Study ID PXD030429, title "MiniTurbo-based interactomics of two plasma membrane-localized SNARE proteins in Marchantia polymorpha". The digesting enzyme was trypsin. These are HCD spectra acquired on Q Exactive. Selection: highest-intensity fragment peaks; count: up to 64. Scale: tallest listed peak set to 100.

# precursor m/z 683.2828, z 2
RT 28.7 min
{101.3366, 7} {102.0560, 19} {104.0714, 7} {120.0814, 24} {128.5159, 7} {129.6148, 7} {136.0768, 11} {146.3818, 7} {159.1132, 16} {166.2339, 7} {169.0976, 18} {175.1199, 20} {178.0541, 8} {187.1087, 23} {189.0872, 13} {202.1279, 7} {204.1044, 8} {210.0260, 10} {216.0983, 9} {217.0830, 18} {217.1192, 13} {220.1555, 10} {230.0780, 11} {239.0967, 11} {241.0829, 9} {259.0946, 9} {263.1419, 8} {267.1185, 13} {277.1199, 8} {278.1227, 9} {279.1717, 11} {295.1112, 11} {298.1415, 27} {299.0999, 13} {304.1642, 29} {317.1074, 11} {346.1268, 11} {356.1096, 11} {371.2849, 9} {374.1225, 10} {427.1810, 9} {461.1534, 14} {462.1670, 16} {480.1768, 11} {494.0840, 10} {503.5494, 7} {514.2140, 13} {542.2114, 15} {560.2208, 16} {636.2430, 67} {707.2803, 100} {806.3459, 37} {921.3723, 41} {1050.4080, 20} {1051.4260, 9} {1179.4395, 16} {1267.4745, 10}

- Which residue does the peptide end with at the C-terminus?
  R (arginine).

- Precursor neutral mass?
  From (m/z − 1.00728) × 2 we get 1364.551 Da.

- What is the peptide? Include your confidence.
  VSEEDVAGC(cam)DER
Confidence: 0.99

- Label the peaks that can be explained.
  {"imm E": 102.0560, "a2": 159.1132, "b2-18": 169.0976, "y1": 175.1199, "b2": 187.1087, "internal SE-28": 189.0872, "internal SE": 217.0830, "internal EE-18": 241.0829, "internal EE": 259.0946, "b3-18": 298.1415, "y2": 304.1642, "internal SEE": 346.1268, "internal EED-18": 356.1096, "internal EED": 374.1225, "b4-18": 427.1810, "internal SEED": 461.1534, "b5-18": 542.2114, "b5": 560.2208, "y5": 636.2430, "y6": 707.2803, "y7": 806.3459, "y8": 921.3723, "y9": 1050.4080, "y10": 1179.4395}

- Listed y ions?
  y1, y2, y5, y6, y7, y8, y9 and y10.